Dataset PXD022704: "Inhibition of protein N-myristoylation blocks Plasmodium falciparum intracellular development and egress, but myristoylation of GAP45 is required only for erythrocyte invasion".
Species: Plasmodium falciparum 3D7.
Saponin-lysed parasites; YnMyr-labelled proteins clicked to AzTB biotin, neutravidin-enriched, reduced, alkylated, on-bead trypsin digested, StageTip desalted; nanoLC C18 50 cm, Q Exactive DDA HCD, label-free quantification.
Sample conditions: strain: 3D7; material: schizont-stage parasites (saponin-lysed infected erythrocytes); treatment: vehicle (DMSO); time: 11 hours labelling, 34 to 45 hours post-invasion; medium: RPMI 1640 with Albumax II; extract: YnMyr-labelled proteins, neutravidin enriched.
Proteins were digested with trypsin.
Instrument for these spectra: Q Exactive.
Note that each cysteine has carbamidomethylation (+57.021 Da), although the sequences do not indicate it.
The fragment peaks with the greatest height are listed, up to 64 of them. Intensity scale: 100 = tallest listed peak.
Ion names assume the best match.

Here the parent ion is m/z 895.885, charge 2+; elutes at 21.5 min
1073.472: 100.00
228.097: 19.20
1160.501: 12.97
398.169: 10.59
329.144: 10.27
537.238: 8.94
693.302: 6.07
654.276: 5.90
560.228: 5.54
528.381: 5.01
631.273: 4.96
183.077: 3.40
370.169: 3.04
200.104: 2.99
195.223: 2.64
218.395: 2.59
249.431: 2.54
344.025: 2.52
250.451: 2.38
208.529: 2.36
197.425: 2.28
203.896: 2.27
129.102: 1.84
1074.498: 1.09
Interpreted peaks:
693.302 y7+
1073.472 y11+
537.238 y11++
1160.501 y12+
228.097 b2+
329.144 b3+
560.228 b6+
631.273 b7+
129.102 y1-H2O+
398.169 b4-H2O+
200.104 a2+
Peptide call: [Delta:H(2)C(2)]-SNTSSGASPPADASDSDAK
Confidence in the match: unlikely
Measured neutral mass: 1789.755 Da